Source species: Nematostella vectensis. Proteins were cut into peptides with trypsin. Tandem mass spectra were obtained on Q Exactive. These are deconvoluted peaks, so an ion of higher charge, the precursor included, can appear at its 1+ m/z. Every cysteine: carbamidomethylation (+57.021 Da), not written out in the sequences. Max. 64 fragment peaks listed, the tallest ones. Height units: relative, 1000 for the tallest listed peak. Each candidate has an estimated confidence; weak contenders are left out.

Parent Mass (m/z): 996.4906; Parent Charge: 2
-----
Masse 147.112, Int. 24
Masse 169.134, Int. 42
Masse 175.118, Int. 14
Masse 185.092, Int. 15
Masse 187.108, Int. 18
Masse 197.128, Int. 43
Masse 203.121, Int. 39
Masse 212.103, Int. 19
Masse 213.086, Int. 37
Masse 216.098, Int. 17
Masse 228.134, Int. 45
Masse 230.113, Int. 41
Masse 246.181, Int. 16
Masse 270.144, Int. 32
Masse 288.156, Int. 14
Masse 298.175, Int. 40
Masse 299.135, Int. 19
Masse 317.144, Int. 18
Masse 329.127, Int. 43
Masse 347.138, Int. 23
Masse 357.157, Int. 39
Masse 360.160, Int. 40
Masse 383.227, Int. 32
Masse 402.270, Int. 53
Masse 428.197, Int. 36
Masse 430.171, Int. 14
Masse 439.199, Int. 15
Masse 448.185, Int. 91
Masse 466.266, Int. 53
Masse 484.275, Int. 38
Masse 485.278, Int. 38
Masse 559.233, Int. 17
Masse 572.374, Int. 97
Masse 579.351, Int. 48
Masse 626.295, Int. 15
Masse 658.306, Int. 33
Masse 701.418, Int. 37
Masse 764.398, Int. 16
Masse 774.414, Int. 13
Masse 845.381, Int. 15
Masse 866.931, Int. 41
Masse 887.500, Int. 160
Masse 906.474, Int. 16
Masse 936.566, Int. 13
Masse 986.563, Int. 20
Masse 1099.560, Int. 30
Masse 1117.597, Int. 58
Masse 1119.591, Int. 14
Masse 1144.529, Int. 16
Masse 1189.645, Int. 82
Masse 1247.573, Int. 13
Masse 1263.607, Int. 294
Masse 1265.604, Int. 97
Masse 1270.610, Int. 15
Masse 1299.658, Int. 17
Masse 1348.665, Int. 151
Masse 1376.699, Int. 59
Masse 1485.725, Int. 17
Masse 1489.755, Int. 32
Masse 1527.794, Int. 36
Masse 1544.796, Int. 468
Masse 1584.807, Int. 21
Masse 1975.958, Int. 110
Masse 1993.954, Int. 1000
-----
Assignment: MSQTPVCAMVWEGLGVVK
ID confidence: very high
Calculated monoisotopic mass: 1990.9679 Da
Mass error: -0.6 ppm
Intensity explained: 38%
Backbone bonds with an ion: 11 of 17
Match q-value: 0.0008
Taxon: Nematostella vectensis
Neutral mass: 1990.967 Da
Peptide ends: one end was not made by the enzyme
Stretches of unproven order: M1-Q3, P5-V6, C7-A8, G13-L14, G15-V16
Fragment assignments: 147.11 y1 | 246.18 y2 | 402.27 y4 | 572.37 y6 | 701.42 y7 | 887.50 y8 | 986.56 y9 | 1117.60 y10 | 1348.67 y12 | 1544.80 y14 | 347.14 b3 | 448.19 b4 | 485.28 y9-NH3^2 | 329.13 b3-H2O | 430.17 b4-H2O | 626.30 b6-H2O | 228.13 int GLG | 298.18 int TPV | 299.14 int SQT-H2O | 317.14 int SQT | 357.16 int PVC | 428.20 int PVCA | 559.23 int PVCAM | 658.31 int PVCAMV